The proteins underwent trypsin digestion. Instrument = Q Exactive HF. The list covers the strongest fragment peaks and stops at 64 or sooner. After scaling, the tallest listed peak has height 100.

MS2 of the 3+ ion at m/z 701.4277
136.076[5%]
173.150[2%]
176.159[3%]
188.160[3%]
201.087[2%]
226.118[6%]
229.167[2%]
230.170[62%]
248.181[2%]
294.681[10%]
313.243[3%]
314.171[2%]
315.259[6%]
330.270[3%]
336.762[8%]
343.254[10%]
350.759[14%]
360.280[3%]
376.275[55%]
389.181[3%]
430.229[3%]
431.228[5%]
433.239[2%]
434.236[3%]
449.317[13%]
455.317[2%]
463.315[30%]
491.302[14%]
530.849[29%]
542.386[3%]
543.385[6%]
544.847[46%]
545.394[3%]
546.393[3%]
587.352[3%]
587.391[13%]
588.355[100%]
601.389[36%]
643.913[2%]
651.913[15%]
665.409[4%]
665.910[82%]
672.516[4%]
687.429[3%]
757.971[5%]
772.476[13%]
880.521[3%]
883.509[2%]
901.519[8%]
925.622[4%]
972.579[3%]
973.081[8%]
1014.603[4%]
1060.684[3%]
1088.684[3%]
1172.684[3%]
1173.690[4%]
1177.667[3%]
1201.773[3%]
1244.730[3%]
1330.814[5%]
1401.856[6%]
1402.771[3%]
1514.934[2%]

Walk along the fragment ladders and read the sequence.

The neutral mass calculated from the precursor m/z 701.4277 and charge 3+ is 2101.261 Da.

y ladder from the C-terminus, baseline water + proton = 19.018:
y1 376.275: +357.257 = K(+229.16)
y2 491.302: +115.027 = D
y3 588.355: +97.053 = P
y5 772.476: +184.121 = a mass that would fit A + L/I
y6 901.519: +129.043 = E
y7 1014.603: +113.084 = L/I
y8 1177.667: +163.064 = Y
y10 1402.771: +225.104 = a mass that would fit P + Q
From the last y ion to the whole peptide (MH+): 699.50 = a mass that would fit K(+229.16) + L/I, after taking off the terminal +229.16

In the b series, reading runs from the N-terminus and begins at a proton (1.007):
b1 343.254: +342.247 = L/I with the terminal +229.16
b? 925.622: +582.368 = a gap, left open
b? 1088.684: +163.062 = Y
b? 1201.773: +113.089 = L/I
b? 1330.814: +129.041 = E
b? 1401.856: +71.042 = A
b? 1514.934: +113.078 = L/I
From the final b ion to the full peptide (MH+, water subtracted): 569.32 = a gap, left open

From b 343.254, y 1402.771 and the neutral mass: 357.25 = K(+229.16)

What the steps support is [+229.1629]-LK[+229.1629]<225.104>YLEALPDK[+229.1629]; they leave the rest open. Any L could be I.

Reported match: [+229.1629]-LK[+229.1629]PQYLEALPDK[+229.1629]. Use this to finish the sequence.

PQ accounts for the 225.104 gap (calc. 225.111).
Whole peptide: calculated 2101.276 Da, measured 2101.261.

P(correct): 99%
Fragment annotation: [(376.28, "y1 +K[+229.1629]"), (491.30, "y2 +D"), (588.36, "y3 +P"), (294.68, "y3++"), (772.48, "y5 +AL"), (901.52, "y6 +E"), (1014.60, "y7 +L"), (1177.67, "y8 +Y"), (1402.77, "y10 +PQ"), (880.52, "y11++ +K[+229.1629]"), (587.35, "y11+++"), (343.25, "b1 +[+229.1629]-L"), (350.76, "b2++ +K[+229.1629]"), (925.62, "b4 +PQ"), (463.32, "b4++"), (1088.68, "b5 +Y"), (544.85, "b5++"), (1201.77, "b6 +L"), (601.39, "b6++"), (1330.81, "b7 +E"), (665.91, "b7++"), (1401.86, "b8 +A"), (1514.93, "b9 +L"), (757.97, "b9++"), (883.51, "y6-H2O"), (315.26, "a1"), (672.52, "a2"), (1060.68, "a5"), (201.09, "EA internal"), (226.12, "PQ internal"), (314.17, "LEA internal"), (389.18, "PQY internal"), (455.32, "K[+229.1629]P internal"), (136.08, "imm. Y"), (230.17, "intact tag")]